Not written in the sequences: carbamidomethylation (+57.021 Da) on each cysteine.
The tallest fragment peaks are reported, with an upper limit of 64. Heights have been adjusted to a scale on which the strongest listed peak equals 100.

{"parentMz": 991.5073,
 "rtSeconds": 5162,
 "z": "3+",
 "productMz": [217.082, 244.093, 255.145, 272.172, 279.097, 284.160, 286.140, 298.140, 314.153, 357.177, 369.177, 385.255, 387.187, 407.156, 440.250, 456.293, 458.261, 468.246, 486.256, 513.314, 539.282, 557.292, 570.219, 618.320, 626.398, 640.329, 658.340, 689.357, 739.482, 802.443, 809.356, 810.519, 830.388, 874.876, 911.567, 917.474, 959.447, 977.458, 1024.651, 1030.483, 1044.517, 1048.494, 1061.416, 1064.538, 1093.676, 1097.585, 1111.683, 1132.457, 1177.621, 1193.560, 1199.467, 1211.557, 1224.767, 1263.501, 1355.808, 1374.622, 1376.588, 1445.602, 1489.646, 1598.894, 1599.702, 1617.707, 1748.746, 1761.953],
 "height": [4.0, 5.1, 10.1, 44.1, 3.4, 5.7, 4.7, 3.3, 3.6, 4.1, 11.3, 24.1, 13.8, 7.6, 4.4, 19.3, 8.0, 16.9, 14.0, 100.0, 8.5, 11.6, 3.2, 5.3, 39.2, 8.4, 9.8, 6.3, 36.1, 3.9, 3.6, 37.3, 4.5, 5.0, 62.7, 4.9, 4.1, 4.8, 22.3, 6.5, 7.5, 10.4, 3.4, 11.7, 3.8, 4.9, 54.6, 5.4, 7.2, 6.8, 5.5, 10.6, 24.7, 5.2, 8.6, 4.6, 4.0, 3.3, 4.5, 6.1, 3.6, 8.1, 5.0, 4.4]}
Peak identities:
- 272.17: y2
- 385.26: y3
- 456.29: y4
- 513.31: y5
- 626.40: y6
- 739.48: y7
- 810.52: y8
- 911.57: y9
- 1024.65: y10
- 1111.68: y11
- 1224.77: y12
- 1355.81: y13
- 1598.89: y15
- 1761.95: y16
- 286.14: b3
- 387.19: b4
- 486.26: b5
- 557.29: b6
- 658.34: b7
- 830.39: b9
- 977.46: b10
- 1048.49: b11
- 1211.56: b12
- 1374.62: b13
- 1489.65: b14
- 1617.71: b15
- 1748.75: b16
- 255.15: y2-NH3
- 1093.68: y11-H2O
- 369.18: b4-H2O
- 468.25: b5-H2O
- 539.28: b6-H2O
- 640.33: b7-H2O
- 959.45: b10-H2O
- 1030.48: b11-H2O
- 1599.70: b15-H2O
- 458.26: a5
- 217.08: int(DT)
- 244.09: int(DQ)
- 279.10: int(YD)
- 407.16: int(YDQ)
- 570.22: int(YYDQ)
Putative peptide: GLDTVATGDFAYYDQMLSLTALLGALPR
Confidence: high, 99%
Molecular formula: C134H210N32O42S
Theoretical neutral mass: 2971.5001 Da
Error: -0.0 ppm
Matched intensity: 86%
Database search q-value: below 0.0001
Source protein: 5-methyltetrahydropteroyltriglutamate--homocysteine methyltransferase (metE, Q0K0V6)
Location: 54-81
Observed mass: 2971.500 Da
Order taken from the database: G1-D3, G8-D9, P27-R28
Likely also present: FAEAMGDDFNTPIAMSVLFDLASEINR/3 at m/z 992.14, with y5 618.32, y6 689.36, y7 802.44, y8 917.47, y9 1064.54, y10 1177.62, b11 1199.47

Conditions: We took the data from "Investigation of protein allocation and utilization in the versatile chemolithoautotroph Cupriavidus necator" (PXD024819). The sample was prepared from Cupriavidus necator H16. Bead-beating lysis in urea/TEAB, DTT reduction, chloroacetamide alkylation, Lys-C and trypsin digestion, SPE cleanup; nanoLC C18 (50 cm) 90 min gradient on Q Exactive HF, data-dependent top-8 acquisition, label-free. Conditions of this sample: strain: H16 (DSM 428); genome: GCA_000009285.2; material: whole cells; setting: chemostat steady state; medium: minimal medium, ammonium limitation (fructose carbon source); dilution rate: 0.20 per hour. Proteolysis: trypsin. For these measurements the instrument was Q Exactive HF and fragmentation was done by HCD.